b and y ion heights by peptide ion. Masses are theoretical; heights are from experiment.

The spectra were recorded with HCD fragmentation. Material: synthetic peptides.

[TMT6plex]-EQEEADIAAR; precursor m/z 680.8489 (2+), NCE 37
(430.277, 100) y4
(931.421, 98) b6
(175.119, 45) y1
(745.357, 28) b4
(616.314, 26) b3
(359.213, 24) b1
(1002.485, 15) y9
(1044.505, 14) b7
(1115.542, 13) b8
(487.271, 12) b2
(1186.579, 10) b9
(816.394, 9) b5
(317.193, 7) y3
(874.427, 7) y8
(246.156, 5) y2
(545.304, 4) y5

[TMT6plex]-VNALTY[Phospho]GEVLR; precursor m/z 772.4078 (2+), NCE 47
(175.119, 100) y1
(514.319, 54) b3
(443.282, 53) b2
(329.239, 42) b1
(627.403, 36) b4
(387.271, 27) y3
(288.203, 23) y2
(728.450, 18) b5
(573.336, 9) y5
(1028.502, 5) b7
(516.314, 3) y4
(816.365, 3) y6
(917.413, 3) y7
(971.480, 3) b6
(1030.497, 3) y8
(1101.534, 3) y9
(1157.544, 3) b8

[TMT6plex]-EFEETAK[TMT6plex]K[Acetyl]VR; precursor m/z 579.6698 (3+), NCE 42
(175.119, 100) y1
(359.213, 43) b1
(647.358, 43) b7²⁺
(635.324, 41) b3
(689.898, 36) y9²⁺
(764.366, 31) b4
(732.411, 29) b8²⁺
(506.281, 27) b2
(487.321, 25) y6²⁺
(551.843, 20) y7²⁺
(274.187, 11) y2
(865.414, 11) b5
(936.451, 11) b6
(444.293, 10) y3
(973.636, 7) y6
(616.364, 6) y8²⁺
(872.588, 6) y5
(436.798, 5) y5²⁺
(1102.678, 5) y7
(1231.721, 5) y8
(401.279, 4) y4²⁺
(1378.789, 4) y9

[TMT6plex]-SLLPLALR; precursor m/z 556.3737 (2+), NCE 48
(543.370, 100) b3
(430.286, 63) b2
(175.119, 57) y1
(317.202, 35) b1
(569.377, 20) y5
(753.507, 13) b5
(288.203, 6) y2
(640.423, 6) b4
(359.240, 5) y3
(682.461, 5) y6
(795.545, 5) y7
(824.544, 4) b6
(472.324, 2) y4

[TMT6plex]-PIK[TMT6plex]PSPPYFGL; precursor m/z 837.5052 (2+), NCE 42
(491.328, 100) b5²⁺
(693.361, 47) y6
(797.565, 40) b3
(440.307, 38) b2
(669.913, 17) b8²⁺
(539.855, 16) b6²⁺
(981.650, 11) b5
(336.192, 8) y3
(596.308, 8) y5
(189.123, 5) y2
(132.102, 4) y1
(327.223, 4) b1
(588.381, 4) b7²⁺
(1234.703, 3) y9

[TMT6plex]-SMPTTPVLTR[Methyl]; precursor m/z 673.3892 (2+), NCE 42
(317.202, 100) b1
(189.135, 85) y1
(448.243, 57) b2
(747.391, 32) b5
(898.536, 23) y8
(599.388, 15) y5
(646.343, 14) b4
(943.512, 9) b7
(290.182, 6) y2
(403.266, 5) y3
(1029.576, 5) y9
(700.435, 4) y6
(801.483, 4) y7
(502.335, 2) y4
(545.295, 2) b3
(1056.596, 2) b8
(300.197, 1) y5²⁺

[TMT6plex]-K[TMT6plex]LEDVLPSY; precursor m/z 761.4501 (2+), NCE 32
(578.871, 100) b6²⁺
(472.794, 91) b4²⁺
(1156.734, 69) b6
(522.329, 67) b5²⁺
(366.166, 53) y3
(1043.650, 43) b5
(944.582, 42) b4
(269.113, 12) y2
(670.913, 11) b8²⁺
(627.397, 9) b7²⁺
(479.250, 5) y4
(587.428, 4) b1
(829.555, 4) b3
(700.512, 3) b2
(182.081, 2) y1

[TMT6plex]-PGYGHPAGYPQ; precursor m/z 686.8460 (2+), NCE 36
(244.129, 100) y2
(741.388, 54) b5
(483.753, 38) b8²⁺
(371.198, 34) b5²⁺
(604.329, 25) b4
(147.076, 20) y1
(455.243, 16) b7²⁺
(966.500, 10) b8
(419.724, 7) b6²⁺
(547.308, 7) b3
(1129.563, 7) b9
(565.285, 6) b9²⁺
(407.193, 4) y3
(632.304, 4) y6
(909.478, 4) b7
(384.244, 3) b2
(838.441, 2) b6

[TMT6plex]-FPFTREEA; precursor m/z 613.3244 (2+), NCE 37
(849.410, 100) y7
(377.239, 73) b1
(621.360, 30) b3
(568.801, 22) b7²⁺
(439.758, 21) b5²⁺
(722.407, 16) b4
(504.279, 11) b6²⁺
(474.291, 7) b2
(605.289, 5) y5
(752.357, 5) y6

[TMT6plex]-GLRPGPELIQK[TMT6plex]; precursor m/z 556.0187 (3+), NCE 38
(504.334, 100) y2
(376.276, 58) y1
(617.418, 46) y3
(468.777, 44) b7²⁺
(730.502, 24) y4
(525.319, 22) b8²⁺
(645.890, 21) b10²⁺
(581.861, 17) b9²⁺
(278.692, 14) b3²⁺
(1110.672, 11) y8
(936.546, 10) b7
(400.276, 8) b2
(355.729, 7) b5²⁺
(859.545, 7) y5
(1049.630, 7) b8
(956.598, 6) y6
(1162.715, 6) b9
(287.192, 5) b1
(404.256, 4) b6²⁺
(710.451, 4) b5
(309.213, 3) y3²⁺
(478.803, 3) y6²⁺
(690.432, 3) y10²⁺
(1013.619, 3) y7
(327.218, 2) b4²⁺

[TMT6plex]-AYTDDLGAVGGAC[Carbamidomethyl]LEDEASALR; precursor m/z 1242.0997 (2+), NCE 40
(795.372, 100) b5
(646.352, 82) y6
(301.207, 70) b1
(175.119, 48) y1
(965.478, 43) b7
(1036.515, 42) b8
(680.345, 41) b4
(517.309, 34) y5
(464.271, 31) b2
(1348.616, 28) y13
(1688.827, 21) y17
(761.379, 20) y7
(908.456, 17) b6
(1135.583, 17) b9
(1575.743, 14) y16
(565.318, 13) b3
(1803.854, 12) y18
(1447.685, 11) y14
(446.272, 9) y4
(1291.595, 9) y12
(359.240, 7) y3
(890.421, 7) y8
(1003.505, 7) y9
(1163.536, 7) y10
(288.203, 6) y2
(1249.626, 6) b11
(1320.663, 6) b12
(1518.722, 6) y15
(1192.605, 5) b10
(1234.573, 4) y11

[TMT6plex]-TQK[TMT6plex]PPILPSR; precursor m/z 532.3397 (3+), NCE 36
(408.771, 100) b3²⁺
(562.366, 71) b6²⁺
(175.119, 67) y1
(618.908, 58) b7²⁺
(779.477, 49) y7
(359.204, 21) y3
(710.950, 18) b9²⁺
(457.297, 17) b4²⁺
(331.218, 15) b1
(682.425, 15) y6
(459.276, 13) b2
(472.288, 12) y4
(632.901, 12) y9²⁺
(568.871, 11) y8²⁺
(390.242, 8) y7²⁺
(816.534, 5) b3
(341.716, 4) y6²⁺
(585.372, 3) y5
(262.151, 2) y2
(505.824, 2) b5²⁺
(667.434, 1) b8²⁺
(1236.808, 1) b7